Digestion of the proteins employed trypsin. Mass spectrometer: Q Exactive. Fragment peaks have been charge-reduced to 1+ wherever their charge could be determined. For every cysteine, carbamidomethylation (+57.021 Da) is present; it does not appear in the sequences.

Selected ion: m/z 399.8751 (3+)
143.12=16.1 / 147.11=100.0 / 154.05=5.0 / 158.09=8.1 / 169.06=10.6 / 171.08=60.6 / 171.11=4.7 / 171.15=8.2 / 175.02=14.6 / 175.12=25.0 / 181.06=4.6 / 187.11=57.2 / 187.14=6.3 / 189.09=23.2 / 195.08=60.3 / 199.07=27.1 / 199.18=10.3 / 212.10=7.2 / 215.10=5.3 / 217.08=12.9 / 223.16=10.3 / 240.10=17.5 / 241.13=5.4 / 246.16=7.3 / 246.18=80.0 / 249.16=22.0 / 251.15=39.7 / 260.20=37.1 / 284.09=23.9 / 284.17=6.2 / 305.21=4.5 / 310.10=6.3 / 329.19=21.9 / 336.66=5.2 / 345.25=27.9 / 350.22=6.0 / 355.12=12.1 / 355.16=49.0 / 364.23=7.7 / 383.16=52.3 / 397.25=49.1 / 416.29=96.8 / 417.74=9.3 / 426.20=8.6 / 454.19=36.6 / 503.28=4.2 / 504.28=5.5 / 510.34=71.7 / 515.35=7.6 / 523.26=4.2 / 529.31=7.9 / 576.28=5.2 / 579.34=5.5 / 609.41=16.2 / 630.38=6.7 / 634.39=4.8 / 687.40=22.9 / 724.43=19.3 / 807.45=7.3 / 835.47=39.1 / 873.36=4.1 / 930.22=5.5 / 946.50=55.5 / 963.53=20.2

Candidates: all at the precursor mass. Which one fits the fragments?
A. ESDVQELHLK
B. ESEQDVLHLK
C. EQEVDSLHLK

Option: B; peptide: ESEQDVLHLK. The number of matched b and y ions is 5 for A, 8 for B and 4 for C.

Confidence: almost certain
Peaks accounted for: 147.11 -> y1+ +K, 260.20 -> y2+ +L, 397.25 -> y3+ +H, 510.34 -> y4+ +L, 609.41 -> y5+ +V, 305.21 -> y5++, 724.43 -> y6+ +D, 217.08 -> b2+ +ES, 835.47 -> y7-NH3+, 417.74 -> y7-H2O++, 963.53 -> y8-H2O+, 199.07 -> b2-H2O+, 189.09 -> a2+, 364.23 -> LHL internal